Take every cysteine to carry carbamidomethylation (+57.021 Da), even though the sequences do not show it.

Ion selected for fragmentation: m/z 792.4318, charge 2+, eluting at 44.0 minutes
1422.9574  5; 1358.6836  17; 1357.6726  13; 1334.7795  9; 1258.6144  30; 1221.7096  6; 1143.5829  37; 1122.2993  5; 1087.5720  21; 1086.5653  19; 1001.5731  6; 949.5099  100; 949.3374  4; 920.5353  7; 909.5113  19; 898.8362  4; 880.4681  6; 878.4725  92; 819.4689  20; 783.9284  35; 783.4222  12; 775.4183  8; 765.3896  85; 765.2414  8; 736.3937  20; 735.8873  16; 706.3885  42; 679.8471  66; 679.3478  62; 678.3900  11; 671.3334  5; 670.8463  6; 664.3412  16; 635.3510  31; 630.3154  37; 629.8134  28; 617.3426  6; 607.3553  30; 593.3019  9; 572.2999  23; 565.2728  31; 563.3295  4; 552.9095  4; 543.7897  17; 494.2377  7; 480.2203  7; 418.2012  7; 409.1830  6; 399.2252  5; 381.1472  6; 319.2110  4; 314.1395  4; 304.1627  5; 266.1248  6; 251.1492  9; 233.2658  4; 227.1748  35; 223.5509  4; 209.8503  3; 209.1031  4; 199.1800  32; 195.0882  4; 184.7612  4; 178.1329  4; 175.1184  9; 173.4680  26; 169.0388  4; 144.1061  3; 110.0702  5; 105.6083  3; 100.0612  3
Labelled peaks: 110.0702 -> imm(H), 175.1184 -> y1, 195.0882 -> internal-GH, 199.1800 -> a2, 209.1031 -> internal-HA, 227.1748 -> b2, 266.1248 -> internal-GHA, 304.1627 -> y2, 409.1830 -> internal-VDGH, 418.2012 -> y3, 543.7897 -> y9(2+), 565.2728 -> y4, 572.2999 -> y10(2+), 607.3553 -> a6, 617.3426 -> b6-18, 629.8134 -> y11(2+), 630.3154 -> y11(2+)+i, 635.3510 -> b6, 664.3412 -> y5, 678.3900 -> a7, 679.3478 -> y12(2+), 679.8471 -> y12(2+)+i, 706.3885 -> b7, 735.8873 -> y13(2+), 736.3937 -> y13(2+)+i, 765.3896 -> y6, 783.4222 -> precursor-18(2+), 783.9284 -> precursor-17(2+), 819.4689 -> b8, 878.4725 -> y7, 949.5099 -> y8, 1001.5731 -> b10-18, 1086.5653 -> y9, 1087.5720 -> y9+i, 1143.5829 -> y10, 1258.6144 -> y11, 1357.6726 -> y12, 1358.6836 -> y12+i
Match: LIVDGHAITVFNER
Match confidence: 99%
Alternative assignments: none
Modified residues: none | Formula: C71H114N20O21 | Matched intensity: 83% | Backbone bonds with an ion: 13 of 13 | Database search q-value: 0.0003 | Neutral mass: 1582.849 Da | Stretches of unproven order: none

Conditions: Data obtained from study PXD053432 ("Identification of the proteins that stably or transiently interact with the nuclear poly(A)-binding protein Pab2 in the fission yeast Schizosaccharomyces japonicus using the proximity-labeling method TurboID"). The biological source of the sample is Schizosaccharomyces japonicus. The study asks which proteins stably or transiently associate with the nuclear poly(A)-binding protein Pab2 in fission yeast Schizosaccharomyces japonicus, as part of work on Pab2's role in centromeric heterochromatin. Biotinylated proteins from a strain expressing Pab2-TurboID were compared with those from the untagged parental strain. Conditions of this sample: material: vegetative cells; genotype: Pab2-TurboID fusion; treatment: bait: Pab2-TurboID proximity labeling; extract: streptavidin enrichment of biotinylated proteins. Protein digestion was performed with trypsin. Setup: Orbitrap Fusion, HCD.